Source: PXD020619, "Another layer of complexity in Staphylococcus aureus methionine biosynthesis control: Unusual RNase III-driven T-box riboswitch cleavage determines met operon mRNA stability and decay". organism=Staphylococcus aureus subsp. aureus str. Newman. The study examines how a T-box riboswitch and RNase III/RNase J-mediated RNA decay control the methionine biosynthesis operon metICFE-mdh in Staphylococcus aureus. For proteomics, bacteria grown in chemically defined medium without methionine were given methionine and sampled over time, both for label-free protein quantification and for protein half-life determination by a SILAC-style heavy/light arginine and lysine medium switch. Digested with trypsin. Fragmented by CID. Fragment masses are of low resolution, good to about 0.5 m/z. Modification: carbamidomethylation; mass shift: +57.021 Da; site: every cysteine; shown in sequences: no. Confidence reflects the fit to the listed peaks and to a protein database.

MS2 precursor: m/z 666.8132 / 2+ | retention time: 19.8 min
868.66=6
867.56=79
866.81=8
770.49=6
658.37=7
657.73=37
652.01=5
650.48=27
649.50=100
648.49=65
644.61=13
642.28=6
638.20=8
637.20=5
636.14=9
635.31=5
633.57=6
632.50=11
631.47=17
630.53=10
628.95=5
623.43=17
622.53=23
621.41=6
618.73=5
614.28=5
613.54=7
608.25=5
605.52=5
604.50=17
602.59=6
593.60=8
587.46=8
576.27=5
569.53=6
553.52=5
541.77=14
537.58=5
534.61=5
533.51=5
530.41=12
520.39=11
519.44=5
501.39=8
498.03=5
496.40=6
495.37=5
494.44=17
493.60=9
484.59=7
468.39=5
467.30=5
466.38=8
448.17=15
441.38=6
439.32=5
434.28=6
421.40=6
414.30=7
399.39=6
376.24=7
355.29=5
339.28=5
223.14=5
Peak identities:
441.38	y3
448.17	b4-H2O
466.38	b4
541.77	y9^2
569.53	y4
657.73	prec-H2O^2
770.49	y6
867.56	y7
868.66	y7+i
Best match: SYSQPSNQQQR(+10) (confidence 99%)
PTMs: a heavy SILAC label on R11 | Elemental formula: C47[13C]6H83N15[15N]4O21 | Monoisotopic mass: 1331.6094 Da | Precursor mass error: +1.9 ppm | Bonds covered: 5 of 10 | From protein: Uncharacterized protein (NWMN_0545, A0A0H3KB68) | Residues: 100-110 | Taxon: Staphylococcus aureus | Neutral mass: 1331.612 Da | Order taken from the database: S1-Y2, S3-Q4, S6-N7, Q9-R11